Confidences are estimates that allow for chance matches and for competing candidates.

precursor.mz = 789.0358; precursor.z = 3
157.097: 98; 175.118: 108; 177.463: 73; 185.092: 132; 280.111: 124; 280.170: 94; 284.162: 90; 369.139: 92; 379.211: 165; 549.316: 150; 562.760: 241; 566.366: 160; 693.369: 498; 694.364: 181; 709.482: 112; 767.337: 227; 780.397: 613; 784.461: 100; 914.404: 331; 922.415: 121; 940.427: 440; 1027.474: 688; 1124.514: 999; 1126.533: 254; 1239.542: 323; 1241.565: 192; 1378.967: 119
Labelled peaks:
175.118 y1+ +R
379.211 y3+ +FG
549.316 y5+ +GI
693.369 y7+ +GS
780.397 y8+ +S
940.427 y9+ +C[Carbamidomethyl]
1124.514 y11+ +PS
562.760 y11++
1239.542 y12+ +D
767.337 b6+
914.404 b7+ +F
922.415 y9-H2O+
157.097 internal-PS-CO
185.092 internal-PS
Possible sequences:
  YKDVTC[Carbamidomethyl]FIVDPSC[Carbamidomethyl]SGSGIFGR: confident, 99%
PTMs: carbamidomethylation on C6 and carbamidomethylation on C13; Calculated mass: 2364.0879 Da; Intensity explained: 66%; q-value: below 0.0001; From protein: 25S rRNA (cytosine(2278)-C(5))-methyltransferase (RCM1, P53972); Location: 318-338; Organism: Saccharomyces cerevisiae; Residues whose order the peaks leave open: Y1-C6, I8-V9, P11-S12, G15-S16, G17-I18, F19-G20

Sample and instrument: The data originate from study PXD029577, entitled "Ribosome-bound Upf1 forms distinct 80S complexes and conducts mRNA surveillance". This one is from Saccharomyces cerevisiae. Conditions of this sample: method: Orbitrap Fusion Lumos, C-terminal FLAG tag dataset. Peptides were generated by digestion with trypsin.